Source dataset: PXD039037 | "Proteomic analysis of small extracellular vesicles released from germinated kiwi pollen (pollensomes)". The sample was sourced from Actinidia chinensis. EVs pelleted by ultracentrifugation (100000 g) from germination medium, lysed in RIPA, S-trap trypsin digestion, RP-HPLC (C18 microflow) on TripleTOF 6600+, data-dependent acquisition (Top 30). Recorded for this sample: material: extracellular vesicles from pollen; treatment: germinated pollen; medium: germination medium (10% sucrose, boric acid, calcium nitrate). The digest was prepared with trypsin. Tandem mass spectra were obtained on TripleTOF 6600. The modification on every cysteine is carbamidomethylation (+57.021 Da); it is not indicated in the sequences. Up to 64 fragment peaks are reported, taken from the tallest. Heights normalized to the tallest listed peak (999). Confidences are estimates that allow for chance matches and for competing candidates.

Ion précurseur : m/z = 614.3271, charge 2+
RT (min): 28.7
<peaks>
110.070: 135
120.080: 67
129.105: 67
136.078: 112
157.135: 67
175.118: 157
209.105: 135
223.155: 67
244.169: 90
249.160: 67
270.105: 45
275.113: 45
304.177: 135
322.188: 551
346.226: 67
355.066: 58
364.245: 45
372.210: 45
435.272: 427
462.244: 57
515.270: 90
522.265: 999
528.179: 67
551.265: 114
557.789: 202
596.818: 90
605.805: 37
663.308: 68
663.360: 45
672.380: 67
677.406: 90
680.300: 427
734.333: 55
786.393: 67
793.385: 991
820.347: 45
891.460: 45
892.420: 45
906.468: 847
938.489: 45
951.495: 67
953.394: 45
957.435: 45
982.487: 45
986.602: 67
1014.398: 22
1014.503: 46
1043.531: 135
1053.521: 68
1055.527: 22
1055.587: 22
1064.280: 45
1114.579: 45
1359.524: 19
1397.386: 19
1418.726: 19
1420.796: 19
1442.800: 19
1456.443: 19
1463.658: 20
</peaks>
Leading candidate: IAHLLEFNDR
Reliability: 0.99
Lower-ranked matches: n/a
Modified residues: none
Elemental formula: C55H86N16O16
Calculated mass: 1226.6408 Da
Error: -0.9 ppm
Share of listed intensity explained: 73%
Bond coverage: 7 of 9
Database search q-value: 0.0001
Protein: phosphoenolpyruvate carboxylase (CEY00_Acc28561, A0A2R6PH86)
Location: 170-179
Taxon: Actinidia chinensis
Residues the ladder does not order: F7-D9
Marked peaks: {"522.265": "y(8)^2", "793.385": "y(6)", "906.468": "y(7)", "322.188": "b(3)", "435.272": "b(4)", "680.300": "y(5)", "557.789": "y(9)^2", "175.118": "y(1)", "1043.531": "y(8)", "110.070": "Imm-H", "209.105": "int AH", "304.177": "b(3)-18", "551.265": "y(4)", "677.406": "b(6)", "1053.521": "b(9)", "120.080": "Imm-F", "157.135": "a(2)", "1114.579": "y(9)", "605.805": "parent-17^2"}